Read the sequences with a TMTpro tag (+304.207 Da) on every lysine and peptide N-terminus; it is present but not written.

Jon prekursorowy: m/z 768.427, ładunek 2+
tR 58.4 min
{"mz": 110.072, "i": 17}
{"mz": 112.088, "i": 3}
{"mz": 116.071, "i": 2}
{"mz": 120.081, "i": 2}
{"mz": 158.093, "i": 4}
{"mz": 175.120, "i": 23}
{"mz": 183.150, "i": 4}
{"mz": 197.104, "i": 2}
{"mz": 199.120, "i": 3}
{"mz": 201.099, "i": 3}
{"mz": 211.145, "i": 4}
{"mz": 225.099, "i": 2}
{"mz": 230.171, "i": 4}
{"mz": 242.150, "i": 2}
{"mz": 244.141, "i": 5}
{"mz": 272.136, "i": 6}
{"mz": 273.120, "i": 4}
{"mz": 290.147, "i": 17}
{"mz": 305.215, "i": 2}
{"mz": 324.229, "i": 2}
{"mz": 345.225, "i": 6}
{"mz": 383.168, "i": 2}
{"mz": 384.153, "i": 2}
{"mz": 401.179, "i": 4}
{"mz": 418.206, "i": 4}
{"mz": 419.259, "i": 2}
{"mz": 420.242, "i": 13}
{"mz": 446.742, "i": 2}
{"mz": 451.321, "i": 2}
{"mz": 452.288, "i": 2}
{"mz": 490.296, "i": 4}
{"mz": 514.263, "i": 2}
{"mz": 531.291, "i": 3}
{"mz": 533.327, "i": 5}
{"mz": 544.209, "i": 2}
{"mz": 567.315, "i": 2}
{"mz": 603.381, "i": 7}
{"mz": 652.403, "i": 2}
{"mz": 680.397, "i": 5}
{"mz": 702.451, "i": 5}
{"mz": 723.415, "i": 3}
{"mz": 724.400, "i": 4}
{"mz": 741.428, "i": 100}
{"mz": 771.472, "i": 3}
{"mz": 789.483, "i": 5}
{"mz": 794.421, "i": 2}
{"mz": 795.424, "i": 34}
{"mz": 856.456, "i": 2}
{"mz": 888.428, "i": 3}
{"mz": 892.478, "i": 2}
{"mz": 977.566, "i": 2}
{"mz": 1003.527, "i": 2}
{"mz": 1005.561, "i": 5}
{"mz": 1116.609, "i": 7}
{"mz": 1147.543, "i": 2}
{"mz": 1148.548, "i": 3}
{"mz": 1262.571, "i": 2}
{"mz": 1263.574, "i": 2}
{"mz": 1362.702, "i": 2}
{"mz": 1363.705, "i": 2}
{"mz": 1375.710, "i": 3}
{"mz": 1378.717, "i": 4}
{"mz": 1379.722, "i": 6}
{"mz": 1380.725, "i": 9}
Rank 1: DLFDPIIQDR, high
Calculated mass: 1534.8316 Da
Share of listed intensity explained: 70%
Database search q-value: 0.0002
Taxon: Mus musculus
Stretches of unproven order: none
Fragment annotation:
{"mz": 110.072, "i": 17} <?>
{"mz": 112.088, "i": 3} <Imm-R-NH3>
{"mz": 116.071, "i": 2} <?>
{"mz": 120.081, "i": 2} <Imm-F>
{"mz": 158.093, "i": 4} <y1-NH3>
{"mz": 175.120, "i": 23} <y1>
{"mz": 183.150, "i": 4} <PI-CO internal>
{"mz": 197.104, "i": 2} <?>
{"mz": 199.120, "i": 3} <?>
{"mz": 201.099, "i": 3} <?>
{"mz": 211.145, "i": 4} <PI internal>
{"mz": 225.099, "i": 2} <?>
{"mz": 230.171, "i": 4} <?>
{"mz": 242.150, "i": 2} <IQ internal>
{"mz": 244.141, "i": 5} <?>
{"mz": 272.136, "i": 6} <y2-H2O>
{"mz": 273.120, "i": 4} <y2-NH3>
{"mz": 290.147, "i": 17} <y2>
{"mz": 305.215, "i": 2} <cleaved tag>
{"mz": 324.229, "i": 2} <PII internal>
{"mz": 345.225, "i": 6} <?>
{"mz": 383.168, "i": 2} <?>
{"mz": 384.153, "i": 2} <?>
{"mz": 401.179, "i": 4} <y3-NH3>
{"mz": 418.206, "i": 4} <y3>
{"mz": 419.259, "i": 2} <?>
{"mz": 420.242, "i": 13} <b1>
{"mz": 446.742, "i": 2} <?>
{"mz": 451.321, "i": 2} <?>
{"mz": 452.288, "i": 2} <PIIQ internal>
{"mz": 490.296, "i": 4} <?>
{"mz": 514.263, "i": 2} <y4-NH3>
{"mz": 531.291, "i": 3} <y4>
{"mz": 533.327, "i": 5} <b2>
{"mz": 544.209, "i": 2} <?>
{"mz": 567.315, "i": 2} <PIIQD internal>
{"mz": 603.381, "i": 7} <?>
{"mz": 652.403, "i": 2} <a3>
{"mz": 680.397, "i": 5} <b3>
{"mz": 702.451, "i": 5} <?>
{"mz": 723.415, "i": 3} <y6-H2O>
{"mz": 724.400, "i": 4} <y6-NH3>
{"mz": 741.428, "i": 100} <y6>
{"mz": 771.472, "i": 3} <?>
{"mz": 789.483, "i": 5} <?>
{"mz": 794.421, "i": 2} <?>
{"mz": 795.424, "i": 34} <b4>
{"mz": 856.456, "i": 2} <y7>
{"mz": 888.428, "i": 3} <?>
{"mz": 892.478, "i": 2} <b5>
{"mz": 977.566, "i": 2} <a6>
{"mz": 1003.527, "i": 2} <y8>
{"mz": 1005.561, "i": 5} <b6>
{"mz": 1116.609, "i": 7} <y9>
{"mz": 1147.543, "i": 2} <?>
{"mz": 1148.548, "i": 3} <?>
{"mz": 1262.571, "i": 2} <?>
{"mz": 1263.574, "i": 2} <?>
{"mz": 1362.702, "i": 2} <?>
{"mz": 1363.705, "i": 2} <?>
{"mz": 1375.710, "i": 3} <?>
{"mz": 1378.717, "i": 4} <?>
{"mz": 1379.722, "i": 6} <?>
{"mz": 1380.725, "i": 9} <?>

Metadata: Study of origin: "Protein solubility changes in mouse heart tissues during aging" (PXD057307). The origin of the sample is Mus musculus. The study examines how protein solubility changes in mouse heart tissue with aging, profiling soluble and insoluble protein fractions. Samples from different ages were labeled with 18-plex TMT, pooled and fractionated, so each run holds all conditions. Sample details: material: heart tissue; fraction: 31. Proteolysis: trypsin. The instrument was Q Exactive HF, and the fragmentation method was HCD.